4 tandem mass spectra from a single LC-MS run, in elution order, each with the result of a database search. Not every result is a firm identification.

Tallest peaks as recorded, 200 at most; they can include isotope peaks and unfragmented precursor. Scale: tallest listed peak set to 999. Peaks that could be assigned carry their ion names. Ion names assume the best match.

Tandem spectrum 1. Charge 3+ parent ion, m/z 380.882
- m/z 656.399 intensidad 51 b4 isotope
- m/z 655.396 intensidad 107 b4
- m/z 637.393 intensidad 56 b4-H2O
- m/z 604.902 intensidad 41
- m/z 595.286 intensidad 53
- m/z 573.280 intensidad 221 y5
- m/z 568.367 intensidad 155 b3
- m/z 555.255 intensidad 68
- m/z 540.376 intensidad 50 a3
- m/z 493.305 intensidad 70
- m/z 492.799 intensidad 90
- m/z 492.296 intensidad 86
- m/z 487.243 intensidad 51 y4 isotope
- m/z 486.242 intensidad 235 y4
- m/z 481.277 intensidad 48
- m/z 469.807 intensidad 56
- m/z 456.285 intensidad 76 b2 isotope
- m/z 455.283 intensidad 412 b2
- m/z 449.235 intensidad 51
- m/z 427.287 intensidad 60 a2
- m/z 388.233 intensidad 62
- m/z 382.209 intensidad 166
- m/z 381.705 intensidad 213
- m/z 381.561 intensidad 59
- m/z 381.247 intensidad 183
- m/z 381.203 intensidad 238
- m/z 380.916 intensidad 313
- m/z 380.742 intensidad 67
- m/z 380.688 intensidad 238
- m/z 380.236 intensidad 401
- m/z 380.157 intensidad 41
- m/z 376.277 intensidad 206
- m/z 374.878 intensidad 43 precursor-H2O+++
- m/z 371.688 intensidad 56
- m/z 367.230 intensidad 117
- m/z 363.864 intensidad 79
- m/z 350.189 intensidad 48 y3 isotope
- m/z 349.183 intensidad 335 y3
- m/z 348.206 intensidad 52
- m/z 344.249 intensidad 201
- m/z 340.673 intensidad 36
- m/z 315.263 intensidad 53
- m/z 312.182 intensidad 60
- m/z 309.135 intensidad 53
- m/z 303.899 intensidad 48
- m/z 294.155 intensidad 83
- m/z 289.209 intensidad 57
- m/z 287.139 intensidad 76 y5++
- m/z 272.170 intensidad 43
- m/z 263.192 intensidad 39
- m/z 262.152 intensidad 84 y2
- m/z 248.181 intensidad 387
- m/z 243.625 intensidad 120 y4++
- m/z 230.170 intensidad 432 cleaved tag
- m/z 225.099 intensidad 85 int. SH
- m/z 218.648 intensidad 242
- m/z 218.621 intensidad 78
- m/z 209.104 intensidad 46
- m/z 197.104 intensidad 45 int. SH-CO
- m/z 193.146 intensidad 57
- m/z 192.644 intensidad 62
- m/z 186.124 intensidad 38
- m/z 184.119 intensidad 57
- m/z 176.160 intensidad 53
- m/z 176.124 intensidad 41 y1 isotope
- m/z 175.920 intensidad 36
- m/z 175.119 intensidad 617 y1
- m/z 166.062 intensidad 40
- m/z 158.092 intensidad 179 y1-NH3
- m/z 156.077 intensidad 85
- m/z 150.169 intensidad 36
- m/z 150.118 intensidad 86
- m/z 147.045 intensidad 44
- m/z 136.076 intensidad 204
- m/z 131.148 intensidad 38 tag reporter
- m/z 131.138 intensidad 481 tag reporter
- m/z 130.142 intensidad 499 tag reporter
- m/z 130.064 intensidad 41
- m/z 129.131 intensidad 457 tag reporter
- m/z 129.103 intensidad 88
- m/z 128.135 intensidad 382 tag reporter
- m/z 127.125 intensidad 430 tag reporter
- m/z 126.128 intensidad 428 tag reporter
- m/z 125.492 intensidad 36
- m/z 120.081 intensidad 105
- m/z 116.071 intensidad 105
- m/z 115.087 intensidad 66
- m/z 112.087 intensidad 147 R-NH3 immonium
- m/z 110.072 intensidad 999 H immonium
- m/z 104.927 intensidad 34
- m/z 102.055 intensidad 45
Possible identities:
1. (+229.16)-PQLSHSSR - very strong
Elemental formula: C45[13C]4H82N15[15N]O15 | Source protein: RB binding protein 6, ubiquitin ligase (Rbbp6, A0ABK0LEQ4) | Neutral mass: 1139.624 Da | Order not shown by the fragments: P1-Q2

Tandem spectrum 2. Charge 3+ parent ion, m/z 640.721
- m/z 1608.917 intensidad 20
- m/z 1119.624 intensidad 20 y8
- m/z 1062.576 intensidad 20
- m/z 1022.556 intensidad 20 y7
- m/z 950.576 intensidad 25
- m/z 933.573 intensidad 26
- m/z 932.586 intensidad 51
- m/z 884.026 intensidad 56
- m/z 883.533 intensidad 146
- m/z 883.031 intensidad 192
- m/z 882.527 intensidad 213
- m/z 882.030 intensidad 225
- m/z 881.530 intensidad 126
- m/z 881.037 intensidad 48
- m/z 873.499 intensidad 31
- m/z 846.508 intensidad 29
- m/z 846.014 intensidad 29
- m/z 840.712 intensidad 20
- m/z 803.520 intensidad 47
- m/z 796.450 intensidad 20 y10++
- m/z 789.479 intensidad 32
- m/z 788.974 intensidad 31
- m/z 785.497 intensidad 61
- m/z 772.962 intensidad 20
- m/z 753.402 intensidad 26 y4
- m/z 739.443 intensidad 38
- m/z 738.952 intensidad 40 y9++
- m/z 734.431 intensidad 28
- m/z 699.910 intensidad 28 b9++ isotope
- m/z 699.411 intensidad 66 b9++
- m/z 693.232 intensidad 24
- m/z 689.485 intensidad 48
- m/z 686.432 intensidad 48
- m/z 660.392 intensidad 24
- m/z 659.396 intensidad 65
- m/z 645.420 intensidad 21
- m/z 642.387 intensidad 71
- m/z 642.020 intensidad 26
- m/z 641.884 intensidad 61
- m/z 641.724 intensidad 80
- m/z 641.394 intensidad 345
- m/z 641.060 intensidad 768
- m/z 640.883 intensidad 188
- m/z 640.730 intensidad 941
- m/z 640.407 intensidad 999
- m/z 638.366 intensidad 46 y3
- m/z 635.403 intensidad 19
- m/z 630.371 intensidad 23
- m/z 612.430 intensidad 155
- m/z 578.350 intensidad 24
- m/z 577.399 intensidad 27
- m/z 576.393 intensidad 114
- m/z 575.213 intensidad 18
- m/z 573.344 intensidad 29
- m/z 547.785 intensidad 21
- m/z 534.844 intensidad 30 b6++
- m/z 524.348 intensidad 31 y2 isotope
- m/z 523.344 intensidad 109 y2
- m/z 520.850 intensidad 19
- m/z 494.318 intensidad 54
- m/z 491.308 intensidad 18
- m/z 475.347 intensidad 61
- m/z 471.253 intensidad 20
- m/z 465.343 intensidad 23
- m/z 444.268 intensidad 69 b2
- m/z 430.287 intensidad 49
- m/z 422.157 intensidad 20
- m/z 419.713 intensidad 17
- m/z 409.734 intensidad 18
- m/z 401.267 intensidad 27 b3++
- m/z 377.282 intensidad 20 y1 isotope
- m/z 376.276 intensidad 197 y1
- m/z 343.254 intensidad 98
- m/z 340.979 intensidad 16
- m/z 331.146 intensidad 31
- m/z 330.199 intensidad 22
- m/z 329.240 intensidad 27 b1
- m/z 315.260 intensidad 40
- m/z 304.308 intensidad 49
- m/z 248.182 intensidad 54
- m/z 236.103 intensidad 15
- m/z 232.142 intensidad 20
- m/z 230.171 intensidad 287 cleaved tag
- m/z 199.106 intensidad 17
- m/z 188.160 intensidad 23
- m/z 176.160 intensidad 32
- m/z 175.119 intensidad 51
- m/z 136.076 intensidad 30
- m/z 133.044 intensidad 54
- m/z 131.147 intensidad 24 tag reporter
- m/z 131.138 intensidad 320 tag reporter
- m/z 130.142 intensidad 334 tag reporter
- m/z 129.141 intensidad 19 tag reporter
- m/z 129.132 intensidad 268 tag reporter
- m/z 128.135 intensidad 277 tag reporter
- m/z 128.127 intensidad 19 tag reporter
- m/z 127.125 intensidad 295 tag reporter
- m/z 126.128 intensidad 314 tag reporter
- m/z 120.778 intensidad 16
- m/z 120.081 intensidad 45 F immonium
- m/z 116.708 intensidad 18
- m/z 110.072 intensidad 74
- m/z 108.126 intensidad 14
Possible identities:
1. (+229.16)-VDK(+229.16)PGLVDDFK(+229.16) - very strong
Elemental formula: C80[13C]12H149N16[15N]3O24 | Neutral mass: 1919.141 Da | Order not shown by the fragments: G5-L6

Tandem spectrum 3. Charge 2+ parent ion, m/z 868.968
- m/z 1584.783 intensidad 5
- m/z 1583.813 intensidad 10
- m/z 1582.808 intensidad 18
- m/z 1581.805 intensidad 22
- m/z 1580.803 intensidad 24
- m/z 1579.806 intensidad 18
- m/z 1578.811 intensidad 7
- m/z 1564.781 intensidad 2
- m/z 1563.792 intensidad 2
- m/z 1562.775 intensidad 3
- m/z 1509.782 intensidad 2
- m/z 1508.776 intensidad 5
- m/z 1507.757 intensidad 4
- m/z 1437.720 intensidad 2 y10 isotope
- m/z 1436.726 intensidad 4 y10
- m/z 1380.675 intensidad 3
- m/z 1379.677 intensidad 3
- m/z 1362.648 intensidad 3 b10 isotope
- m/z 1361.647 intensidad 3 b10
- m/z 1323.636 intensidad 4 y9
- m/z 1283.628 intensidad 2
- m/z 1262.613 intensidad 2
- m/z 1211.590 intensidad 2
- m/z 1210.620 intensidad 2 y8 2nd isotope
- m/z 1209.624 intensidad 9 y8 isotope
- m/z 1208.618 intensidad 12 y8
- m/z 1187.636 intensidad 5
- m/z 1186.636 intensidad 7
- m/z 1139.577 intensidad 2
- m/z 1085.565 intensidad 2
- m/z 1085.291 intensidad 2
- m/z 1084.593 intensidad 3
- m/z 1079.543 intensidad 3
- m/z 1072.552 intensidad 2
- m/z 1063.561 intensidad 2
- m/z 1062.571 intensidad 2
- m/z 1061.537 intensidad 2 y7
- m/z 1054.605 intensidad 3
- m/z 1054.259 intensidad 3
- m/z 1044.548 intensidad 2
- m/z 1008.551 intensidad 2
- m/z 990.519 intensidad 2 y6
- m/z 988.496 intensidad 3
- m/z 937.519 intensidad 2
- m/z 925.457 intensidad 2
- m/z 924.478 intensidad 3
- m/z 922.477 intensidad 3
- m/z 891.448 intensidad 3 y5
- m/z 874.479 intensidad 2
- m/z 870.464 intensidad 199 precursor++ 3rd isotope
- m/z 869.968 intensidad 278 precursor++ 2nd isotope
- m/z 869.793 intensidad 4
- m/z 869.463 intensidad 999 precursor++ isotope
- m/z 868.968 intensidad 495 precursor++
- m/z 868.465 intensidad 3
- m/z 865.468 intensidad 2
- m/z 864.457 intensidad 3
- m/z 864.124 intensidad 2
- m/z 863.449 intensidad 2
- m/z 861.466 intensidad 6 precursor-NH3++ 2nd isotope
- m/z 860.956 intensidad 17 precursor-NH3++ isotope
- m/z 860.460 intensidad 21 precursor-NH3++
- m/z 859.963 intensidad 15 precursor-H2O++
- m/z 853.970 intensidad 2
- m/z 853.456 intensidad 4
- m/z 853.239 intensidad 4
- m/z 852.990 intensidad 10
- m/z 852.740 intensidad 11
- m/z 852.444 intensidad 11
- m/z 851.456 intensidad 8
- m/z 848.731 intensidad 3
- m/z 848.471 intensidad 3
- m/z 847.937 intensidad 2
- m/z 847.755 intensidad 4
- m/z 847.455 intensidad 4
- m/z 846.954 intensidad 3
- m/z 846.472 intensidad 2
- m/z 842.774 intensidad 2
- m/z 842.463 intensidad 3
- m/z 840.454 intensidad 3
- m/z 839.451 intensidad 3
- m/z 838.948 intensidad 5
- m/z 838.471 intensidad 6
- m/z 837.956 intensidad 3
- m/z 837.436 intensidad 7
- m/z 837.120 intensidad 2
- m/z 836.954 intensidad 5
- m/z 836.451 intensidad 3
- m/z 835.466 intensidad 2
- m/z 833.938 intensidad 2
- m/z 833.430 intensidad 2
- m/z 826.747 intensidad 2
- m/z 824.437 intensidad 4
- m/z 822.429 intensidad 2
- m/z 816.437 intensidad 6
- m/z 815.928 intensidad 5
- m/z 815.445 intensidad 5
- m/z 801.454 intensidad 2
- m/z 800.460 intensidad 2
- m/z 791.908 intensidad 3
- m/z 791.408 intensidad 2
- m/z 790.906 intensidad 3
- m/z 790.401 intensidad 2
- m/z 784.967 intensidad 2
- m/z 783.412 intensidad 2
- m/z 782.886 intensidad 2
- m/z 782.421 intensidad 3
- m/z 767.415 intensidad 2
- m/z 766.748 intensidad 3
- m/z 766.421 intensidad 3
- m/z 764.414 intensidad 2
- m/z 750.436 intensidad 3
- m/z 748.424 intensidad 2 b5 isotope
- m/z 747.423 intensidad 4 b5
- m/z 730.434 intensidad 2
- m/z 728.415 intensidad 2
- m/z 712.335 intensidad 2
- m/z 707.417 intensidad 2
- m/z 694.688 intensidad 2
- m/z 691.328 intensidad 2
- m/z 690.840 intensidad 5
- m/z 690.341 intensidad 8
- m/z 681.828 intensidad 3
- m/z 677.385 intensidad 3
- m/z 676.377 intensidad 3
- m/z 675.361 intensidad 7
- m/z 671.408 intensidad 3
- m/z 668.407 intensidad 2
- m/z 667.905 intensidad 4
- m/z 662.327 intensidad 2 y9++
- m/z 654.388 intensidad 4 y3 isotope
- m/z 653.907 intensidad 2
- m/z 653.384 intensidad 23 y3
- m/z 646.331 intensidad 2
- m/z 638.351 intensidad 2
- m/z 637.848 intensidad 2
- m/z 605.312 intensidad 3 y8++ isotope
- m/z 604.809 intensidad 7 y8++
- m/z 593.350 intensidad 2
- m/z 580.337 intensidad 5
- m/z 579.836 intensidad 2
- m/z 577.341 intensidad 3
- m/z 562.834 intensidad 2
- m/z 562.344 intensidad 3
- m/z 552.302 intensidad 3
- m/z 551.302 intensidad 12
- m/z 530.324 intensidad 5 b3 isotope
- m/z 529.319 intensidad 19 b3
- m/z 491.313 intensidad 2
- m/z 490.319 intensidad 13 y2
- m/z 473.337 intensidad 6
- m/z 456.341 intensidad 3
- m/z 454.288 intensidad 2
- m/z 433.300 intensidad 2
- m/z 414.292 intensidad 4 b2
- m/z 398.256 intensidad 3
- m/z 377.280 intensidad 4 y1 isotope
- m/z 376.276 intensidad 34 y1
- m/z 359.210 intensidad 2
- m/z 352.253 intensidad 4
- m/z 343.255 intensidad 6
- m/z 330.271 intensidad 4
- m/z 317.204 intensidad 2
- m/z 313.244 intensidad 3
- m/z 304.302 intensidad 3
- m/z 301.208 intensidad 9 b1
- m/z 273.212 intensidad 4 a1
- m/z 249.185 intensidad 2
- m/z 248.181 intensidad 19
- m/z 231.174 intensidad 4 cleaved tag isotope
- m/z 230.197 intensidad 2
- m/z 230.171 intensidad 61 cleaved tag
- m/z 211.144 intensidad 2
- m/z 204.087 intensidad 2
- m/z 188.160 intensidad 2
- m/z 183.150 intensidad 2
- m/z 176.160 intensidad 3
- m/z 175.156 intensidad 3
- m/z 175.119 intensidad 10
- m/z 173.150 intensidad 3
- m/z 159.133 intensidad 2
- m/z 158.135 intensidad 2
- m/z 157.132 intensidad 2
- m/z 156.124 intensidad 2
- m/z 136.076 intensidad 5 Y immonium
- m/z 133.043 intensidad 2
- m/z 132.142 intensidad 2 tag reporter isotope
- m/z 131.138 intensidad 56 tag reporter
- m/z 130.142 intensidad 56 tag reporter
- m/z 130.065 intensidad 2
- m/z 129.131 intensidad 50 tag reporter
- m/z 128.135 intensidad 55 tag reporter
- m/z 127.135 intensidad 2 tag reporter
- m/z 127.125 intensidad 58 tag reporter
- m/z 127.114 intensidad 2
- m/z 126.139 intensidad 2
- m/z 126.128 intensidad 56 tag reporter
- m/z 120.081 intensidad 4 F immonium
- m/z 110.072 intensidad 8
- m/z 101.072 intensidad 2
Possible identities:
1. (+229.16)-ALDFAVSEYNK(+229.16), carrying a sodium ion in place of a proton (+21.982 Da) at an undetermined site - strong
Source protein: Cystatin-C (Cst3, P14841) | Neutral mass: 1735.921 Da

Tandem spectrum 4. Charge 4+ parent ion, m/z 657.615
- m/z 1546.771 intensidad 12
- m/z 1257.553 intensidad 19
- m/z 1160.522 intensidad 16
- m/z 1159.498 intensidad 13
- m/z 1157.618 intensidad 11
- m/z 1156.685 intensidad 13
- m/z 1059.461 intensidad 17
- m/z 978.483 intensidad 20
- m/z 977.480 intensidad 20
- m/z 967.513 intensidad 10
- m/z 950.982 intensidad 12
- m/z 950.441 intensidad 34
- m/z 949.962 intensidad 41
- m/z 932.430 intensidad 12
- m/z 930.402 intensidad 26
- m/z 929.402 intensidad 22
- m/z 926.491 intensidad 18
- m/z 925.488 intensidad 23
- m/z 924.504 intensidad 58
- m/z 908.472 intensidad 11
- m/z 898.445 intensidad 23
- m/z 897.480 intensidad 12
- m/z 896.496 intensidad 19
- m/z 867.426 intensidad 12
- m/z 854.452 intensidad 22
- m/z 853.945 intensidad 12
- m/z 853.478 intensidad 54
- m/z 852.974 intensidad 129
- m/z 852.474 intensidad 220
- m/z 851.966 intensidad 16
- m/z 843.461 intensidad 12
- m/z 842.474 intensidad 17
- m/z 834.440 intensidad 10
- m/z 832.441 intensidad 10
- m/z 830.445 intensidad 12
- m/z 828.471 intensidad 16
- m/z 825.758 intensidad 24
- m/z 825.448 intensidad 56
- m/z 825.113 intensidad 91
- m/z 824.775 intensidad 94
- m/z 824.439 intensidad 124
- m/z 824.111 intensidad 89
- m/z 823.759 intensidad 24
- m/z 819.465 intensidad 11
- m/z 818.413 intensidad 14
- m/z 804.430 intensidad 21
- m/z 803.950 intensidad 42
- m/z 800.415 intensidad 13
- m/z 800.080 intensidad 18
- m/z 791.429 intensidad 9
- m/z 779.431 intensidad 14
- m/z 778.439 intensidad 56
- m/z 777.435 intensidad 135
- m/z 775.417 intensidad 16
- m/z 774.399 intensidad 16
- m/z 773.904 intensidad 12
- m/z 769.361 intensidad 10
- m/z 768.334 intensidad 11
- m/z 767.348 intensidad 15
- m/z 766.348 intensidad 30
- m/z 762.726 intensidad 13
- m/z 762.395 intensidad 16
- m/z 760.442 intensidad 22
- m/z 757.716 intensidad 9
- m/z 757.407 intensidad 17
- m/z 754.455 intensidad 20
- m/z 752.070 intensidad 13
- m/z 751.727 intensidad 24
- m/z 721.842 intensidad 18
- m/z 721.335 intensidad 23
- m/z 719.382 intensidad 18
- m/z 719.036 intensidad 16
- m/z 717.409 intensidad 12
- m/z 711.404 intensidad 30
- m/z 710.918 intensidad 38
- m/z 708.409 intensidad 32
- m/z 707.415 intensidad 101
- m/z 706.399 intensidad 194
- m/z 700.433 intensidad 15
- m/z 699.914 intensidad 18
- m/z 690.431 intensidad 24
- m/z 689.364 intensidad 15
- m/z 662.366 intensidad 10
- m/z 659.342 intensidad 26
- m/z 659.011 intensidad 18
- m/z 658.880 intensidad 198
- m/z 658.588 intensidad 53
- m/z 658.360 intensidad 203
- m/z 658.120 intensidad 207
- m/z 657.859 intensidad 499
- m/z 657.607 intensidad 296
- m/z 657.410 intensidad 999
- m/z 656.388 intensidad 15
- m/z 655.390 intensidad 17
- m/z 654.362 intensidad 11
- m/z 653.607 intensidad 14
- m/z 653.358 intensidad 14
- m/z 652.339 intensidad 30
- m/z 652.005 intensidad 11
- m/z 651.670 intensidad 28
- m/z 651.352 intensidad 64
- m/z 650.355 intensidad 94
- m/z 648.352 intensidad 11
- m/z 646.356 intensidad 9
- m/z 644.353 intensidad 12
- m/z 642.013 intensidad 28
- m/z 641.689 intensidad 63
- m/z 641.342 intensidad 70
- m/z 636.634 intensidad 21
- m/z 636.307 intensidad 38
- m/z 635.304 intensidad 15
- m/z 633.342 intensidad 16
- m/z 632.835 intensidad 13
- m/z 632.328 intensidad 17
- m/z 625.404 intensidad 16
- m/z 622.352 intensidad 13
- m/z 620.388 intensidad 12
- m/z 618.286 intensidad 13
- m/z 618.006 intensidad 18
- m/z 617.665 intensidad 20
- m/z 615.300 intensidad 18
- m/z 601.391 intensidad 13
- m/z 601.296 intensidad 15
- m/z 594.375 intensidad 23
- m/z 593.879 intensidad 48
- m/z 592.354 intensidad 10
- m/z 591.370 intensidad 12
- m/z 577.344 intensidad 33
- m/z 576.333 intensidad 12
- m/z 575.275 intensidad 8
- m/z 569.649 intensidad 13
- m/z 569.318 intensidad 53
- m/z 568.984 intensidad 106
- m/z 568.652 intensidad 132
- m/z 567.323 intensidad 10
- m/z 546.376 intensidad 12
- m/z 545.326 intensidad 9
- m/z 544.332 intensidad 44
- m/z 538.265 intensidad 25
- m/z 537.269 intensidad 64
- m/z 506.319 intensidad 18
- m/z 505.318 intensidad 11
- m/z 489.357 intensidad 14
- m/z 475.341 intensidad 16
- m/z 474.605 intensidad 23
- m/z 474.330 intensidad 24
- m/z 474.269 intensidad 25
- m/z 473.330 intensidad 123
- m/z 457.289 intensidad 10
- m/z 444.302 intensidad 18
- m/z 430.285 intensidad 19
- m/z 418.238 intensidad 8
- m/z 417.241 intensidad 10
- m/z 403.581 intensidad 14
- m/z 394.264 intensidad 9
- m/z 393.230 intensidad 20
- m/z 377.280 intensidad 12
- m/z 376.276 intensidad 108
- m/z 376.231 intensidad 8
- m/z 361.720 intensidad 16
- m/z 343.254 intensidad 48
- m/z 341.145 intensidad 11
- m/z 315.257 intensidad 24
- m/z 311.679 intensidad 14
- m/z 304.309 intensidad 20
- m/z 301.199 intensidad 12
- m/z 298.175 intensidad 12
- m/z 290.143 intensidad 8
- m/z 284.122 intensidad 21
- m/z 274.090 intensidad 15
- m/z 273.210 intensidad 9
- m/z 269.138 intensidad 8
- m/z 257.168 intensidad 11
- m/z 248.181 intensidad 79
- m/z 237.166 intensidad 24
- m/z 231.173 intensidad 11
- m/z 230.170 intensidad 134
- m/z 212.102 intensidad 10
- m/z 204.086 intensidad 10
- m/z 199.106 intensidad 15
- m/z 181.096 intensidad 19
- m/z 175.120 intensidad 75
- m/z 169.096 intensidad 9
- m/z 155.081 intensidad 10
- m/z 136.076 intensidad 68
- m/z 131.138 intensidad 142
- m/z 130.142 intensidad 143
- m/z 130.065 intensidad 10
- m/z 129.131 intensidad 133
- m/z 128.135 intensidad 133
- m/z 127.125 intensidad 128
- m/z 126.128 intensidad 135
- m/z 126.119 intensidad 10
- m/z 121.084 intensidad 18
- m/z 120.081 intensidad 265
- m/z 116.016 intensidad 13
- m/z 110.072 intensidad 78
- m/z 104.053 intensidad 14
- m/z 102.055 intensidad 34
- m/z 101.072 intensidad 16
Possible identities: not identified
Neutral mass: 2626.431 Da

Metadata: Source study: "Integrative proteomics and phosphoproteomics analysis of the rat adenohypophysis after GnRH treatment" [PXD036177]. The specimen is from Rattus norvegicus. Experimental condition: material: adenohypophysis; multiplexed conditions: negative control and GnRH (gonadorelin) treated. The peptides come from proteins digested with trypsin. MS instrument: Q Exactive HF | fragmentation: HCD.